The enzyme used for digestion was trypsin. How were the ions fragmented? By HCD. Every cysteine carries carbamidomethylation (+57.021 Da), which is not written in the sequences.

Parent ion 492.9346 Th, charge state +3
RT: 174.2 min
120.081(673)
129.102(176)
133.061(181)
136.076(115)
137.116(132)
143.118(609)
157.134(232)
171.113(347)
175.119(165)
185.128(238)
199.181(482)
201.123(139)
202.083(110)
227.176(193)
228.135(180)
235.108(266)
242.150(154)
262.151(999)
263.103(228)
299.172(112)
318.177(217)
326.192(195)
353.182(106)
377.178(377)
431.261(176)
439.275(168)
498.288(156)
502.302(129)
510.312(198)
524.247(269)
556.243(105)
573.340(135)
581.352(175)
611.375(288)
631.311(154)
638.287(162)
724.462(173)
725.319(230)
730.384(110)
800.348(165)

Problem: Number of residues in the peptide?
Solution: A total of 14 residues.

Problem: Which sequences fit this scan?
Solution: GLVQALGLSNFN(deam)SR
Certainty: firm, 98%

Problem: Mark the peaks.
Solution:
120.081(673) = Imm-F
129.102(176) = n/a
133.061(181) = n/a
136.076(115) = n/a
137.116(132) = n/a
143.118(609) = a2
157.134(232) = internal AL-CO
171.113(347) = b2
175.119(165) = y1
185.128(238) = internal AL
199.181(482) = n/a
201.123(139) = internal LS
202.083(110) = internal SN
227.176(193) = n/a
228.135(180) = internal VQ
235.108(266) = internal FN(deam)-CO
242.150(154) = internal ALG
262.151(999) = y2
263.103(228) = internal FN(deam)
299.172(112) = internal VQA
318.177(217) = n/a
326.192(195) = n/a
353.182(106) = n/a
377.178(377) = y3
431.261(176) = n/a
439.275(168) = n/a
498.288(156) = n/a
502.302(129) = n/a
510.312(198) = n/a
524.247(269) = y4
556.243(105) = n/a
573.340(135) = n/a
581.352(175) = n/a
611.375(288) = n/a
631.311(154) = n/a
638.287(162) = y5
724.462(173) = n/a
725.319(230) = y6
730.384(110) = n/a
800.348(165) = n/a

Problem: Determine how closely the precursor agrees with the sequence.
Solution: Theory gives m/z 492.9317; the error is then +5.9 ppm.

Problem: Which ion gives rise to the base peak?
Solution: The ion at m/z 262.151 is y2, corresponding to the last 2 residues (SR), charge 1+.